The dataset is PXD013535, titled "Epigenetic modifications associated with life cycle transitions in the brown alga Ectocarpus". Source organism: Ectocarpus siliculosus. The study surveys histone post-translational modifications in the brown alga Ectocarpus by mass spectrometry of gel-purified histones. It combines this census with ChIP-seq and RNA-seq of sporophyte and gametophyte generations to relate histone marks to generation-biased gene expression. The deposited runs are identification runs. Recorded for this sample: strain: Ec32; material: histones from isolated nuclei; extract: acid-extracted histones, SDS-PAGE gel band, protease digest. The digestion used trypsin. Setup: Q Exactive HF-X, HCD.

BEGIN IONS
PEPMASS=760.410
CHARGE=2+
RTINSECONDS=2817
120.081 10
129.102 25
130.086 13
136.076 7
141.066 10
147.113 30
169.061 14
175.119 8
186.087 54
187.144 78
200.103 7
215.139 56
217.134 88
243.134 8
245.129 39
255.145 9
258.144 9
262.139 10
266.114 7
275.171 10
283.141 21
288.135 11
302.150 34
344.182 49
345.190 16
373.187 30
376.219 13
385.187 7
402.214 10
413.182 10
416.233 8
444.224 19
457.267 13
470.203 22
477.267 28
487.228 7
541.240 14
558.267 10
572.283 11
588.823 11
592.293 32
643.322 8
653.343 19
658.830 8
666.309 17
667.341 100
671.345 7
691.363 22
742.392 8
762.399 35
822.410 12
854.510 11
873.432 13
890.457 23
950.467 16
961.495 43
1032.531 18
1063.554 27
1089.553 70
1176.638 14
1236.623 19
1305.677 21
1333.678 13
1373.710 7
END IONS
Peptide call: TLEILQRPGSYDK
Certainty: high, 99%
Next best: nothing close
Formula: C67H110N18O22
Intensity explained: 31%
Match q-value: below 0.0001
Protein match: glutamate-1-semialdehyde 2,1-aminomutase (GSA, D7G5Q0)
Protein positions: 368-380
Species: Ectocarpus siliculosus
Peak annotations:
147.113 → y1
262.139 → y2
666.309 → y6
822.410 → y7
950.467 → y8
1063.554 → y9
1176.638 → y10
588.823 → y10 2+
1305.677 → y11
653.343 → y11 2+
215.139 → b2
344.182 → b3
457.267 → b4
854.510 → b7
1373.710 → b12
129.102 → y1-H2O
130.086 → y1-NH3
187.144 → a2
136.076 → immonium Y